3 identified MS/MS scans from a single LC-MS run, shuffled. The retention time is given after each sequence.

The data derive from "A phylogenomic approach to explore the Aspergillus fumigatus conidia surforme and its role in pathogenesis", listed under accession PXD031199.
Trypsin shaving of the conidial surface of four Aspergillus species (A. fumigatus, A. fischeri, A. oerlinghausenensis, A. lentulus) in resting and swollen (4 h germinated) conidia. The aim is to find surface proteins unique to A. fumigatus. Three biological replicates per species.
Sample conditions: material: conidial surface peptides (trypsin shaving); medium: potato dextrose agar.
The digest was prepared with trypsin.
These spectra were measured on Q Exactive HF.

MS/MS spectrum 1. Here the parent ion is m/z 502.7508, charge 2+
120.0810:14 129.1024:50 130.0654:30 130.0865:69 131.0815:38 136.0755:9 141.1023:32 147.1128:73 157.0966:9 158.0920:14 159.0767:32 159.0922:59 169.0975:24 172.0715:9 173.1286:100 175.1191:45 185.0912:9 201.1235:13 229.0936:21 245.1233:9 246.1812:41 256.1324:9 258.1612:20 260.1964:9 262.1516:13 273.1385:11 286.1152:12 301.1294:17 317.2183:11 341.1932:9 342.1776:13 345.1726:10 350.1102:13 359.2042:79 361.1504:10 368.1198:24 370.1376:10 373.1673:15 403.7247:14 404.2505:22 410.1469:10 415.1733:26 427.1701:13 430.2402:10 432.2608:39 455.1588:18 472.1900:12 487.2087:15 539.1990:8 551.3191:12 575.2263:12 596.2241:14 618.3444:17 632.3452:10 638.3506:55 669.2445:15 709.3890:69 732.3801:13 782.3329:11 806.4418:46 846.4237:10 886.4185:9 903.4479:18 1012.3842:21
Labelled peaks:
m/z 147.1128: y1
m/z 246.1812: y2
m/z 432.2608: y3
m/z 618.3444: y4
m/z 732.3801: y5
m/z 846.4237: y6
m/z 903.4479: y7
m/z 159.0767: b2
m/z 129.1024: y1-H2O
m/z 130.0865: y1-NH3
m/z 886.4185: y7-NH3
m/z 370.1376: b4-NH3
m/z 131.0815: a2
m/z 245.1233: a3
m/z 286.1152: int(GNN)
m/z 415.1733: int(NNW)
m/z 487.2087: int(NWW)
m/z 159.0922: immonium W
Likeliest peptide: TGNNWWVK [near certain]
RT (min): 48.5

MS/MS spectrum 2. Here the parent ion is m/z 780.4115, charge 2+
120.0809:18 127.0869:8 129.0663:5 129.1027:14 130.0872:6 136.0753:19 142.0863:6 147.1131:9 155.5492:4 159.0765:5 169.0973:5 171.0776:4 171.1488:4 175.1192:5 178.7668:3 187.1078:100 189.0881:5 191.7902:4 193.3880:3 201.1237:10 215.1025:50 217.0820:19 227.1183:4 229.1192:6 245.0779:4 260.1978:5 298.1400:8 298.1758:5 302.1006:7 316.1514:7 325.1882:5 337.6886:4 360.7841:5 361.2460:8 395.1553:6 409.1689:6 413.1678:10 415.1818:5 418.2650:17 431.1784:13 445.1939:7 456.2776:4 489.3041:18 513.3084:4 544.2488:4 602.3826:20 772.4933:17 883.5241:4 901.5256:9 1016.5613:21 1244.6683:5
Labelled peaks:
m/z 147.1131: y1
m/z 260.1978: y2
m/z 361.2460: y3
m/z 418.2650: y4
m/z 489.3041: y5
m/z 602.3826: y6
m/z 772.4933: y8
m/z 901.5256: y9
m/z 1016.5613: y10
m/z 1244.6683: y12
m/z 215.1025: b2
m/z 316.1514: b3
m/z 431.1784: b4
m/z 129.1027: y1-H2O
m/z 130.0872: y1-NH3
m/z 883.5241: y9-H2O
m/z 298.1400: b3-H2O
m/z 413.1678: b4-H2O
m/z 187.1078: a2
m/z 129.0663: int(AG)
m/z 159.0765: int(GT)
m/z 189.0881: int(TD-CO)
m/z 201.1237: int(VT)
m/z 217.0820: int(TD)
m/z 229.1192: int(DI)
m/z 245.0779: int(DE)
m/z 302.1006: int(DEG)
m/z 415.1818: int(IDEG)
m/z 445.1939: int(TDID)
Likeliest peptide: DVTDIDEGILAGTLK [near certain]
RT (min): 58.4

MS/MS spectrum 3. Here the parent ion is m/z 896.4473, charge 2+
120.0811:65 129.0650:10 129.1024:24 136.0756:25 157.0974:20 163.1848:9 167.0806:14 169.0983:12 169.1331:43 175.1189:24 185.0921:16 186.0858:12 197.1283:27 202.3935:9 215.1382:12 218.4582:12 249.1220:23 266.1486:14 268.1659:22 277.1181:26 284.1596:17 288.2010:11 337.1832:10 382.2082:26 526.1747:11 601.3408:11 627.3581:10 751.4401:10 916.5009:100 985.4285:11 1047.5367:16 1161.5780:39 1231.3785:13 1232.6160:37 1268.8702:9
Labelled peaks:
m/z 175.1189: y1
m/z 288.2010: y2
m/z 601.3408: y5
m/z 916.5009: y8
m/z 1047.5367: y9
m/z 1161.5780: y10
m/z 1232.6160: y11
m/z 277.1181: b2
m/z 249.1220: a2
m/z 157.0974: int(SP-CO)
m/z 167.0806: int(SP-H2O)
m/z 169.0983: int(PA)
m/z 169.1331: int(PV-CO)
m/z 185.0921: int(SP)
m/z 186.0858: int(AN)
m/z 197.1283: int(PV)
m/z 266.1486: int(SPV-H2O)
m/z 268.1659: int(PVA)
m/z 284.1596: int(SPV)
m/z 382.2082: int(PVAN)
m/z 120.0811: immonium F
Likeliest peptide: FESPVANMPAFANQLR [near certain]
RT (min): 59.0